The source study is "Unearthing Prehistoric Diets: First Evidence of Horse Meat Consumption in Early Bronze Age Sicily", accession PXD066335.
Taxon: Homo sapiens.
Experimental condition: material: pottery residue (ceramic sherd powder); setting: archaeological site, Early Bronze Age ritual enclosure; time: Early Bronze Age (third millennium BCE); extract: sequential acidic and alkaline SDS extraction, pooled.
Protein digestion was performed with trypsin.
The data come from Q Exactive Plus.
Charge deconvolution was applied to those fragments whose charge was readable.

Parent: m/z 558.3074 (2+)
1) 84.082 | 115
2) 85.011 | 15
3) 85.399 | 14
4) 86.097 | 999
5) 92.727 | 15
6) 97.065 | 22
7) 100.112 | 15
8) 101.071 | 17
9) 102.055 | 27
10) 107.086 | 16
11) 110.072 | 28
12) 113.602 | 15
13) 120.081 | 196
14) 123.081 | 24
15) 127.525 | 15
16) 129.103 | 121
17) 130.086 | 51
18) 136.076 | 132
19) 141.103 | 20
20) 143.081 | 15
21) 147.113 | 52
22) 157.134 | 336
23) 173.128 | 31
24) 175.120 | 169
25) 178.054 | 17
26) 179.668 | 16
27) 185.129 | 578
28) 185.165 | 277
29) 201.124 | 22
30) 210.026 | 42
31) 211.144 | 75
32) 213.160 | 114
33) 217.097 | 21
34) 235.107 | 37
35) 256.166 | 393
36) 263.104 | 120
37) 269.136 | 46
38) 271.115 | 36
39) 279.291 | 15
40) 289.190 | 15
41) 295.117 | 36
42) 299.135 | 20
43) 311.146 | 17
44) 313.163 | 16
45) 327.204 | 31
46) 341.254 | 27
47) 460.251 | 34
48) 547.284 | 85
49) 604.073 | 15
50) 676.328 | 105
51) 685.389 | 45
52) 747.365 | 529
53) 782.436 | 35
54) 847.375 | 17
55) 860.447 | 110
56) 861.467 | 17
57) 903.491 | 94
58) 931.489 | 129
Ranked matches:
1) LAAIAESGVER [very likely, 95%]
Calculated monoisotopic mass: 1114.5982 Da
Mass error: +1.8 ppm
Cleavages seen: 7 of 10
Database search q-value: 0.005
From protein: Proteasome subunit beta type-6 (PSMB6, P28072)
Species: Homo sapiens
Neutral mass: 1114.600 Da
Matched peaks:
ion	m/z
L/I immonium	86.097
E immonium	102.055
internal-AA	143.081
a2	157.134
y1	175.120
b2	185.129
b3	256.166
internal-AAIA	327.204
y4	460.251
y5	547.284
y6	676.328
y7	747.365
y8	860.447
y9	931.489